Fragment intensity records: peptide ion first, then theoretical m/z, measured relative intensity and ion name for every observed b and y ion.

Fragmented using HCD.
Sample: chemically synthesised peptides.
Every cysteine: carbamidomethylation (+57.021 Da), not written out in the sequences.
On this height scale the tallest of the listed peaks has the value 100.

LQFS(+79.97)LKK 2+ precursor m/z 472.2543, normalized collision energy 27
(147.113 45%) [y1],
(242.150 100%) [b2],
(275.208 15%) [y2],
(388.292 5%) [y3],
(415.712 9%) [y6(2+)],
(555.290 6%) [y4],
(702.359 42%) [y5],
(797.396 4%) [b6],
(830.417 10%) [y6]

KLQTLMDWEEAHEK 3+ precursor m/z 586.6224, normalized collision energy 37
(147.113 24%) [y1],
(207.111 5%) [y3(2+)],
(242.186 18%) [b2],
(276.155 39%) [y2],
(370.245 24%) [b3],
(413.214 100%) [y3],
(464.712 5%) [y7(2+)],
(471.293 39%) [b4],
(484.251 70%) [y4],
(522.225 3%) [y8(2+)],
(584.377 70%) [b5],
(587.745 2%) [y9(2+)],
(613.294 86%) [y5],
(715.417 21%) [b6],
(742.337 88%) [y6],
(830.444 65%) [b7],
(928.416 36%) [y7],
(1016.523 10%) [b8],
(1043.443 33%) [y8],
(1174.483 13%) [y9],
(1287.567 2%) [y10],
(1388.615 2%) [y11]

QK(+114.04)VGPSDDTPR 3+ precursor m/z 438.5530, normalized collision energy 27
(136.589 2%) [y2(2+)],
(175.119 8%) [y1],
(187.113 2%) [y3(2+)],
(244.627 1%) [y4(2+)],
(264.150 3%) [b4(2+)],
(272.172 46%) [y2],
(302.140 4%) [y5(2+)],
(312.677 7%) [b5(2+)],
(356.193 4%) [b6(2+)],
(371.204 7%) [b2],
(373.219 61%) [y3],
(394.183 37%) [y7(2+)],
(422.693 9%) [y8(2+)],
(470.272 9%) [b3],
(471.220 3%) [b8(2+)],
(472.228 3%) [y9(2+)],
(488.246 87%) [y4],
(521.744 1%) [b9(2+)],
(527.294 24%) [b4],
(593.297 3%) [y10(2+)],
(603.273 100%) [y5],
(690.305 95%) [y6],
(711.378 3%) [b6],
(787.358 7%) [y7],
(844.380 9%) [y8],
(941.432 1%) [b8],
(943.448 3%) [y9]